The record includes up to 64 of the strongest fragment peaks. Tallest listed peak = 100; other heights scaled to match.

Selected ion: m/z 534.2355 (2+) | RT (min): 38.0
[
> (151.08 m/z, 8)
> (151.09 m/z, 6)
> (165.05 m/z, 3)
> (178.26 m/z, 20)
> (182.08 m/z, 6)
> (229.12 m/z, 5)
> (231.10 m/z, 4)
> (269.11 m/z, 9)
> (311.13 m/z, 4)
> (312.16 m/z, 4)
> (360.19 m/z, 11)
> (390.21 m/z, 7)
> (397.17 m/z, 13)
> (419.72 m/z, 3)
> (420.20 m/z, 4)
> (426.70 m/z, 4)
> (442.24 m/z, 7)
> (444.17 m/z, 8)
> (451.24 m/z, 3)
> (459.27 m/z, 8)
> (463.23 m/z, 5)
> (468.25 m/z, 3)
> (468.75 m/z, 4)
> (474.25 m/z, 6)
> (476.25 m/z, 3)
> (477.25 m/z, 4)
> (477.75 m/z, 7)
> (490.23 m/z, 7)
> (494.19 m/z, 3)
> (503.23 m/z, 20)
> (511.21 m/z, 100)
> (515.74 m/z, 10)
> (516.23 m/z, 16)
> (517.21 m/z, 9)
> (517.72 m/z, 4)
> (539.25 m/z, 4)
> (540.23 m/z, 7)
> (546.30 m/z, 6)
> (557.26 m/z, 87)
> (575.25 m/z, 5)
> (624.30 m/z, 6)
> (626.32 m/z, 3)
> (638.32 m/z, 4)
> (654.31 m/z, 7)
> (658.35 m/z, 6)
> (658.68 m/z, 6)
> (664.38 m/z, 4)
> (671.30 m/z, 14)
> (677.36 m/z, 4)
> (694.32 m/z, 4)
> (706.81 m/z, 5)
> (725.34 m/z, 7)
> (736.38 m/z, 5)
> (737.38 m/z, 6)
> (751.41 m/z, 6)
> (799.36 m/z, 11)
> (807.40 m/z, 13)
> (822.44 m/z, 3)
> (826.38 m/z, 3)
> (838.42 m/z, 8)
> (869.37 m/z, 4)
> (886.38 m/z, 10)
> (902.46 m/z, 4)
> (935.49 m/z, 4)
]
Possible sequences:
1. AENELNQSY: confident
PTMs: none | Mass error: -0.3 ppm | From protein: Importin-8 (IPO8, O15397) | Protein positions: 22-30 | Species: Homo sapiens | Observed mass: 1066.456 Da | Stretches of unproven order: A1-E4
Assigned peaks:
182.08  y1
269.11  y2
397.17  y3
444.17  b4
494.19  y4-NH3
511.21  y4
539.25  b5-H2O
540.23  b5-NH3
557.26  b5
624.30  y5
671.30  b6
799.36  b7
869.37  b8-NH3
886.38  b8

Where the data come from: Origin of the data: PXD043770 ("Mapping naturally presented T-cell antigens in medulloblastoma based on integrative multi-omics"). Material from Homo sapiens was analysed. The sample: material: brain tumor tissue; clinical group: medulloblastoma; extract: HLA class I immunoprecipitation (W6/32). No digest: the peptides were measured without adding a protease. The instrument in this experiment was Orbitrap Fusion Lumos; ions were fragmented by CID.